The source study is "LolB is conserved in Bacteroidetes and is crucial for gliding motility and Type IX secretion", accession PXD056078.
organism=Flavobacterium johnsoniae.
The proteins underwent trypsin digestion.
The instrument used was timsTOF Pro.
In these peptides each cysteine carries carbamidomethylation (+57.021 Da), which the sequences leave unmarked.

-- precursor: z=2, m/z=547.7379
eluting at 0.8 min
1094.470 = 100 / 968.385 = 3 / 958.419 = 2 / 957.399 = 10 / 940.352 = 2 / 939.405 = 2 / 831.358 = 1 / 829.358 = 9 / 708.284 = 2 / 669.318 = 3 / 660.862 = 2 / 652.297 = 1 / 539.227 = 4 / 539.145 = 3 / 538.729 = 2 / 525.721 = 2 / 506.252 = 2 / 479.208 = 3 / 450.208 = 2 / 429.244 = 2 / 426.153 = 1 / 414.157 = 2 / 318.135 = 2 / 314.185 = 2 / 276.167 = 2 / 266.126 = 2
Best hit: HQCYETTR (confidence 99%)
Chemical formula: C44H67N15O16S
Backbone bonds with an ion: 5 of 7
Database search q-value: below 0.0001
Protein match: Ferrochelatase (hemH, A0A1J7BUK0)
Measured neutral mass: 1093.461 Da
Residues the ladder does not order: E5-T6, T7-R8
Fragment assignments:
1094.470 = 100 <parent> / 968.385 = 3 <n/a> / 958.419 = 2 <n/a> / 957.399 = 10 <y7> / 940.352 = 2 <n/a> / 939.405 = 2 <y7-H2O> / 831.358 = 1 <n/a> / 829.358 = 9 <y6> / 708.284 = 2 <n/a> / 669.318 = 3 <y5> / 660.862 = 2 <n/a> / 652.297 = 1 <y5-NH3> / 539.227 = 4 <parent-NH3^2> / 539.145 = 3 <n/a> / 538.729 = 2 <parent-H2O^2> / 525.721 = 2 <n/a> / 506.252 = 2 <y4> / 479.208 = 3 <y7^2> / 450.208 = 2 <n/a> / 429.244 = 2 <n/a> / 426.153 = 1 <b3> / 414.157 = 2 <n/a> / 318.135 = 2 <n/a> / 314.185 = 2 <n/a> / 276.167 = 2 <y2> / 266.126 = 2 <b2>